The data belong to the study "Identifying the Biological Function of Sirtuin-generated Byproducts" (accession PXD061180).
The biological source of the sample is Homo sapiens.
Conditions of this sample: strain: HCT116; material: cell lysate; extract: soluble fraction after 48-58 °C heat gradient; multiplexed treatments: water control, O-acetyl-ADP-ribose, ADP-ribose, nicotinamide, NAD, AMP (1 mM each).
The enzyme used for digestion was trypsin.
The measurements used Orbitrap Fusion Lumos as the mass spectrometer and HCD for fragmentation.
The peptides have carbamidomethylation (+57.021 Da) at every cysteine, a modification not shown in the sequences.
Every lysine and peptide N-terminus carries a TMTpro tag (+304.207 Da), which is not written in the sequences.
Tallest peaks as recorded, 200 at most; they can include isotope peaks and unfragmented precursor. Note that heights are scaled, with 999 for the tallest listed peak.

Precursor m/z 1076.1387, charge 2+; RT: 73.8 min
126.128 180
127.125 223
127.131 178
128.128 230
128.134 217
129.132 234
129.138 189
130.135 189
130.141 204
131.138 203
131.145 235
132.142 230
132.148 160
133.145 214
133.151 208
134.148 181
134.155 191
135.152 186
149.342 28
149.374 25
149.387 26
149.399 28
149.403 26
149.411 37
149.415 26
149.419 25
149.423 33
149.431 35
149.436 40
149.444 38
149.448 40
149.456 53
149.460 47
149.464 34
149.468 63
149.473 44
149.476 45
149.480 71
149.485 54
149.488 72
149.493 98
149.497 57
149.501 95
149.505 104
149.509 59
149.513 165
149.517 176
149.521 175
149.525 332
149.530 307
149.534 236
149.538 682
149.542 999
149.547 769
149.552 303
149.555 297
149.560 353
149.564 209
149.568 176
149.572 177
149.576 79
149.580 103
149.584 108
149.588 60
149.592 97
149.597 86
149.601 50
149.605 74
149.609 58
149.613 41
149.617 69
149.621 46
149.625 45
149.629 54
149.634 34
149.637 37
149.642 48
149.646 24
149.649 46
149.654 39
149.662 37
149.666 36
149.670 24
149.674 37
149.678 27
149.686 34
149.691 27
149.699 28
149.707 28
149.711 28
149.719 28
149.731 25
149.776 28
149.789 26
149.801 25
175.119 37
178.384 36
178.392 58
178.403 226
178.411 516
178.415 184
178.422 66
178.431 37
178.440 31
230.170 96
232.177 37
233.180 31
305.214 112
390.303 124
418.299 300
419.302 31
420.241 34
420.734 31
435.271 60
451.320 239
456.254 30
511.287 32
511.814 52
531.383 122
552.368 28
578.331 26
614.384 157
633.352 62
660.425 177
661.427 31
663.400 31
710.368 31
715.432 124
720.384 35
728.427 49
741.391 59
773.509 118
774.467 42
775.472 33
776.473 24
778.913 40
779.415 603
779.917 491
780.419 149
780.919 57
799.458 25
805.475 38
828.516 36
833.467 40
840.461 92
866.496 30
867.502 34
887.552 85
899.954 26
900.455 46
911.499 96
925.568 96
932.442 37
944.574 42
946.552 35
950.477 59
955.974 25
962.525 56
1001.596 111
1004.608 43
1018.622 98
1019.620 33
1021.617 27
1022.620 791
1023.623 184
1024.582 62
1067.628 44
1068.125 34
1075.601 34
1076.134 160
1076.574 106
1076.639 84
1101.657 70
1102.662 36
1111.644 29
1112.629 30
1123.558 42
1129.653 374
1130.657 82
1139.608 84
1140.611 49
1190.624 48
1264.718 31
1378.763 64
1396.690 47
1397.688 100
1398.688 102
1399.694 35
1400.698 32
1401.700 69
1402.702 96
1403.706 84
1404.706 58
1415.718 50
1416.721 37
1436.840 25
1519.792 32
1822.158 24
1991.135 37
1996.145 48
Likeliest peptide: IIELNGGQPPLTYK - confident
Modifications: only the fixed ones | Calculated mass: 2150.2596 Da | Precursor mass error: +1.5 ppm | Bond coverage: 13 of 13 | Stretches of unproven order: none
Peak labels: 1022.62 = y6, 1129.65 = b8, 418.30 = b1, 451.32 = y1, 131.15 = reporter ion, 129.13 = reporter ion, 128.13 = reporter ion, 132.14 = reporter ion, 127.13 = reporter ion, 128.13 = reporter ion, 133.15 = reporter ion, 133.15 = reporter ion, 130.14 = reporter ion, 131.14 = reporter ion, 134.16 = reporter ion, 129.14 = reporter ion, 130.14 = reporter ion, 135.15 = reporter ion, 1023.62 = y6 M+1, 134.15 = reporter ion, 126.13 = reporter ion, 127.13 = reporter ion, 660.43 = b3, 1076.13 = p 2+, 132.15 = reporter ion, 614.38 = y2, 715.43 = y3, 390.30 = a1, 531.38 = b2, 773.51 = b4, 305.21 = cleaved tag, 1001.60 = b7, 925.57 = y5, 887.55 = b5, 1076.64 = p 2+ M+1, 1130.66 = b8 M+1, 1101.66 = a8, 1378.76 = y10, 1067.63 = p-NH3 2+, 1004.61 = y6-H2O, 944.57 = b6, 828.52 = y4, 1102.66 = a8 M+1, 1068.13 = p-NH3 2+ M+1, 661.43 = b3 M+1, 419.30 = b1 M+1, 1264.72 = y9, 1112.63 = b8-NH3, 1111.64 = b8-H2O, 1436.84 = b11
Further peaks fit a co-eluting peptide: NVDSILEDYANYK/2 at m/z 1076.58, with 633.35 = b3, 720.38 = b4, 728.43 = y3, 799.46 = y4, 833.47 = b5, 946.55 = b6, 962.53 = y5, 1075.60 = b7, 1190.62 = b8, 1519.79 = y10